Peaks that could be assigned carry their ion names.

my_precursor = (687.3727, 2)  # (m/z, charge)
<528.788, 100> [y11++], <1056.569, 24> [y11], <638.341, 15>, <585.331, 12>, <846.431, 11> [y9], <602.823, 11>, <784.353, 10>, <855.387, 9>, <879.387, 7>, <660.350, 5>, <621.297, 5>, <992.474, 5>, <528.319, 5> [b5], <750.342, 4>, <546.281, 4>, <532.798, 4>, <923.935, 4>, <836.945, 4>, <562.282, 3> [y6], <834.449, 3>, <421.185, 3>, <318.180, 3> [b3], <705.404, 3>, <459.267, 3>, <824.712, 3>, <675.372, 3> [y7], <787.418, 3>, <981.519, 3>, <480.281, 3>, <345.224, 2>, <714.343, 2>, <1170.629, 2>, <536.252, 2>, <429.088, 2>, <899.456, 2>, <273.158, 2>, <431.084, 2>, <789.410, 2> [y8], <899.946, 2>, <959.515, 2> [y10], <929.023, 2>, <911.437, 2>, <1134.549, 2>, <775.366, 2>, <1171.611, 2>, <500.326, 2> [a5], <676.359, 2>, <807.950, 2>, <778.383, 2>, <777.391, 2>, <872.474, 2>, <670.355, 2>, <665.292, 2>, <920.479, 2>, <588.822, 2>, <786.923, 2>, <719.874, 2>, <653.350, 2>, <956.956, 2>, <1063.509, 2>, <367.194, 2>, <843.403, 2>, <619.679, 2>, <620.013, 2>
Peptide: FGLPIGNLSEAAGK
Posterior probability: 0.99
Calculated mass: 1372.7351 Da
Matched intensity: 46%
Bonds covered: 6 of 13
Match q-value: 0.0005
Observed mass: 1372.731 Da

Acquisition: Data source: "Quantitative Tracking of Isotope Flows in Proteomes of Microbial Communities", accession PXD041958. The study develops a proteomic stable isotope probing method that identifies and quantifies 15N incorporation into thousands of proteins from microbial community samples. It was validated with acid mine drainage biofilm standards of known 15N enrichment and then used to follow 15N flow from established into regrowing biofilms over time. These runs are repeat injections of one dynamic SIP sample at the first time point. Recorded for this sample: organism: acid mine drainage microbial community; material: biofilm; time: time point 0; setting: laboratory bioreactor, 40 °C, aerobic. Protein digestion was performed with trypsin. Instrument: LTQ Orbitrap Velos; fragmentation: CID.